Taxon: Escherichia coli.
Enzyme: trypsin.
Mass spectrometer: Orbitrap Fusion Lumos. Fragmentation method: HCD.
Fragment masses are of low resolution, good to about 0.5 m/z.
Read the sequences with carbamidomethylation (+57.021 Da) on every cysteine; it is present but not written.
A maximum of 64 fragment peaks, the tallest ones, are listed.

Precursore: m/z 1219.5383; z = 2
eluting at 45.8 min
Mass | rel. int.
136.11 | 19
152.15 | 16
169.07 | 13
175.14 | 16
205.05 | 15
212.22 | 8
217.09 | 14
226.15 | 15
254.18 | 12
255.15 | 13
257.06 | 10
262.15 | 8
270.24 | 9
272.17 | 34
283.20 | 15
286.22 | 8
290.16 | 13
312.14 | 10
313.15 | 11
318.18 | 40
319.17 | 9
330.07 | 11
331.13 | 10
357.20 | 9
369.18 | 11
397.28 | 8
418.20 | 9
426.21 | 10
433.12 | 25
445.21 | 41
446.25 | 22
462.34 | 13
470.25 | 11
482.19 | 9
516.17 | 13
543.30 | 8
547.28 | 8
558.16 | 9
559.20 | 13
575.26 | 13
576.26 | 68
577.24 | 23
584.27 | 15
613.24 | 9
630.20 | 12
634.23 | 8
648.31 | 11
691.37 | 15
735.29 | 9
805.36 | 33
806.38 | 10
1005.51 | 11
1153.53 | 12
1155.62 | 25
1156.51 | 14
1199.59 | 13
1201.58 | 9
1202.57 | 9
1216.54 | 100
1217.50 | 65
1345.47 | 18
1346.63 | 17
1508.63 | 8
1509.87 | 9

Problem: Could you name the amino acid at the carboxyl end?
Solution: Arginine (R)

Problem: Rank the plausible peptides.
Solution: M[Oxidation]GIDTNPANYEPNSINDNW[Trp->Kynurenin]PR
Posterior probability: 90%

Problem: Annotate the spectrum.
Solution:
175.14 → y1+
272.17 → y2+
462.34 → y3+
576.26 → y4+
691.37 → y5+
805.36 → y6+
1005.51 → y8+
1216.54 → y10+
1345.47 → y11+
1508.63 → y12+
205.05 → b2+
318.18 → b3+
433.12 → b4+
648.31 → b6+
254.18 → y2-H2O+
255.15 → y2-NH3+
445.21 → y3-NH3+
559.20 → y4-NH3+
516.17 → b5-H2O+
630.20 → b6-H2O+
290.16 → a3+
136.11 → imm(Y)
577.24 → y4+ isotope
806.38 → y6+ isotope
1217.50 → y10+ isotope
1346.63 → y11+ isotope

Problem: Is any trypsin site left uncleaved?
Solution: Missed cleavages: none.